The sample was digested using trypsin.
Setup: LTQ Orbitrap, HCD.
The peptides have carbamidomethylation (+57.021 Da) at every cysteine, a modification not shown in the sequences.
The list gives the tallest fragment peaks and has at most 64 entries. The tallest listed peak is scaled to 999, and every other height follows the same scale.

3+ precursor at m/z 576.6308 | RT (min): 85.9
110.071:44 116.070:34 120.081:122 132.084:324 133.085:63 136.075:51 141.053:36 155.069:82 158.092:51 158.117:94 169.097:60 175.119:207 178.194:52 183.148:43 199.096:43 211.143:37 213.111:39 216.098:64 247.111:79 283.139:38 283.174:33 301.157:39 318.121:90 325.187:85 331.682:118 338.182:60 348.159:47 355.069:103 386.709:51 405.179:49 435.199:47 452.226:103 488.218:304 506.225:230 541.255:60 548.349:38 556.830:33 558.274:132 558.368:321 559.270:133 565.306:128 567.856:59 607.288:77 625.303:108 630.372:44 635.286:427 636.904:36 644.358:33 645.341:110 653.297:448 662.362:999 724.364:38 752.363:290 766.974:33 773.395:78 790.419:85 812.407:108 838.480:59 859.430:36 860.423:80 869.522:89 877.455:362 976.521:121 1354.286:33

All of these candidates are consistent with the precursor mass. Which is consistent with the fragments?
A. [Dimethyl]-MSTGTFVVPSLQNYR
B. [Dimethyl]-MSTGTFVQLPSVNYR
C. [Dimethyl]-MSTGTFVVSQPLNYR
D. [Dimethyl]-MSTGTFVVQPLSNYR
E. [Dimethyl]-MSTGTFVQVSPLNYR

The answer is [Dimethyl]-MSTGTFVVSQPLNYR, option C.

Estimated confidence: probable, 90%
Ion assignments:
662.362 y5
653.297 b6
635.286 b6-H2O
877.455 y7
132.084 a1
488.218 b5-H2O
752.363 b7
506.225 b5
175.119 y1
565.306 y4
120.081 Imm-F
976.521 y8
331.682 y5²⁺
645.341 y5-NH3
625.303 a6
452.226 y3
790.419 y6
325.187 int PLN
860.423 y7-NH3
247.111 b2
773.395 y6-NH3
216.098 int SQ
338.182 y2
136.075 Imm-Y
158.092 y1-NH3
405.179 b4
435.199 y3-NH3
348.159 b3
183.148 int PL-CO
211.143 int PL